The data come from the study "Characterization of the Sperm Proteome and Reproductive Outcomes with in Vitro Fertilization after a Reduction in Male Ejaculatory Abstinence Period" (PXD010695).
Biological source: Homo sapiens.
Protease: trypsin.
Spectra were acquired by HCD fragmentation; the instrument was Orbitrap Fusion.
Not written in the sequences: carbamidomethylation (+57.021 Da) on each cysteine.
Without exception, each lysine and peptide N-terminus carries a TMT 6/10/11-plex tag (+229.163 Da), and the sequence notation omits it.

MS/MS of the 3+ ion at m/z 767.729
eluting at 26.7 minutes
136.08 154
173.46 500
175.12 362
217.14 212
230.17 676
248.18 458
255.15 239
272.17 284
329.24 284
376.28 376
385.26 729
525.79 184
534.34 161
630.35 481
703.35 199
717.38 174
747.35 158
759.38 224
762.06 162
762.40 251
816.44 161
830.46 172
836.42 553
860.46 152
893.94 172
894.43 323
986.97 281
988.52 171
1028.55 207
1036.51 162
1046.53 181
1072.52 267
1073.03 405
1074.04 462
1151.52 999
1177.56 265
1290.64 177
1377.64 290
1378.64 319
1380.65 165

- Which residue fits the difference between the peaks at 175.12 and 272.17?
  Delta = 97.05; match: proline (P) (residue mass 97.05).

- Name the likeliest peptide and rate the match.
  VWN(+0.98)SIYEENCFKPR [0.99]

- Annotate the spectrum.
  136.08: imm(Y); 175.12: y1; 230.17: whole tag; 255.15: y2-NH3; 272.17: y2; 329.24: b1; 525.79: y6²⁺; 630.35: b3; 717.38: b4; 762.06: parent-NH3³⁺; 830.46: b5; 836.42: y11²⁺; 893.94: y12²⁺; 986.97: y13²⁺; 1290.64: y8-H2O

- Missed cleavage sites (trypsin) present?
  No, none.

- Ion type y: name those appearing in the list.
  y1, y2, y6, y11, y12 and y13.

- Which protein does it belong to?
  ERO1-like protein beta (ERO1B, Q86YB8), residues 198 to 211.

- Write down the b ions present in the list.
  b1, b3, b4 and b5.